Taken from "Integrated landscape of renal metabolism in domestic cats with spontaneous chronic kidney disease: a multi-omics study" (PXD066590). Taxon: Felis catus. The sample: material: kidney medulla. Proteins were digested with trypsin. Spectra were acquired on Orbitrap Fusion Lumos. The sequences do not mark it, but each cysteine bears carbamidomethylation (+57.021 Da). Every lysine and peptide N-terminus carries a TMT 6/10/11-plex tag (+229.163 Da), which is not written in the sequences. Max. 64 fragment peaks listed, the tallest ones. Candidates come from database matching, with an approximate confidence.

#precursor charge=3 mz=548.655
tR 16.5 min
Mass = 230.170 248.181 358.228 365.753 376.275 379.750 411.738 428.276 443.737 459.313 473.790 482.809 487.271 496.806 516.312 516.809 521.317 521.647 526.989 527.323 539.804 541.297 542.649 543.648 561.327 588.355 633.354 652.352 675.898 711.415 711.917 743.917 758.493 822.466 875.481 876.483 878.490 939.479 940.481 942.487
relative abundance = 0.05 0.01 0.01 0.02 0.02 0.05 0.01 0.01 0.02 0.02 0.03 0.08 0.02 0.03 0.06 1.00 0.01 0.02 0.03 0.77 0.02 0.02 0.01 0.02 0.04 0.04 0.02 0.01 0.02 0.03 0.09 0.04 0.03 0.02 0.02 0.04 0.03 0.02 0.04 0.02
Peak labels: 376.28 (y1); 652.35 (y3); 443.74 (y5++); 758.49 (b3); 379.75 (b3++); 428.28 (b4++); 496.81 (b5++); 561.33 (b6++); 459.31 (y2-CH4SO); 588.36 (y3-CH4SO); 822.47 (y5-CH4SO); 411.74 (y5-CH4SO++); 527.32 (p-CH4SO+++); 542.65 (p-H2O+++); 230.17 (intact tag)
Suggested sequence: KGNPHEM(+15.99)K 0.90
Mods: oxidation on M7 | Formula: C63[13C]12H125N16[15N]3O19S | Calculated monoisotopic mass: 1642.9433 Da | Matched intensity: 40% | Source protein: NADH dehydrogenase [ubiquinone] 1 alpha subcomplex subunit 10, mitochondrial (NDUFA10, A0ABI7X5N5) | Precursor neutral mass: 1642.943 Da | Residues whose order the peaks leave open: K1-N3